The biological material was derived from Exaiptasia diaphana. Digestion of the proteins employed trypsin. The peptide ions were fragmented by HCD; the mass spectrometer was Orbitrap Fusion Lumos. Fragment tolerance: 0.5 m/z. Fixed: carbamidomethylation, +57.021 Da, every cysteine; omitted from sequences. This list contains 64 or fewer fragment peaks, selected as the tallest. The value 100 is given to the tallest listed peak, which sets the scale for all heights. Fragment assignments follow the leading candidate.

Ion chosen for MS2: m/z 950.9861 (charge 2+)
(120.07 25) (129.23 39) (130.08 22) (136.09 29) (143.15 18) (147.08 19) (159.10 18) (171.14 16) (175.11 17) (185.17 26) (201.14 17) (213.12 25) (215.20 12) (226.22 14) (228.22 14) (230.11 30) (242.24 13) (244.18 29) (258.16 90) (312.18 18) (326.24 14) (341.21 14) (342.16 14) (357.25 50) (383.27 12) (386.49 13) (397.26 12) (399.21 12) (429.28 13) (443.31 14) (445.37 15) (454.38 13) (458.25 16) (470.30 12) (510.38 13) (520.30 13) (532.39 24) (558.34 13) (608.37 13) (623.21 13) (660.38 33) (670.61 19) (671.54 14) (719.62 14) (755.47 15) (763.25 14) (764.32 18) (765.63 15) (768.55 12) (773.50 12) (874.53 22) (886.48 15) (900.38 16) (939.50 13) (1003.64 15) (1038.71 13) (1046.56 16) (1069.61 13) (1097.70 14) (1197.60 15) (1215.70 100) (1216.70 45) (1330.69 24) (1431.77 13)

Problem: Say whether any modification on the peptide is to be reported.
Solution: No, none to report.

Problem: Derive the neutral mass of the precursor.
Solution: 1899.958 Da, from (m/z − 1.00728) × 2.

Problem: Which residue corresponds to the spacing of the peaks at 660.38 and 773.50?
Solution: The match is leucine or isoleucine (L/I): gap 113.12, residue mass 113.08.

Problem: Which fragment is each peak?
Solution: 147.08 (y1+ +K) | 445.37 (y5+) | 532.39 (y6+ +S) | 660.38 (y8+ +GA) | 773.50 (y9+ +L) | 874.53 (y10+ +T) | 1003.64 (y11+ +E) | 1215.70 (y13+ +PD) | 608.37 (y13++) | 1330.69 (y14+ +D) | 1431.77 (y15+ +T) | 258.16 (b2+ +WA) | 357.25 (b3+ +V) | 470.30 (b4+ +L) | 129.23 (y1-H2O+) | 242.24 (y2-H2O+) | 1197.60 (y13-H2O+) | 230.11 (a2+) | 755.47 (a7+ or y9-H2O+) | 1216.70 (y13+ M+1)

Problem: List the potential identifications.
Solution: WAVLTDPDETLGASGAGIK
Conf.: secure

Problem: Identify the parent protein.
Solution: C2 domain-containing protein (A0A913XBU8), residues 358 to 376.

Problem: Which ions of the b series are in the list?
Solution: b2, b3 and b4.

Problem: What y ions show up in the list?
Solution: y1, y5, y6, y8, y9, y10, y11, y13, y14 and y15.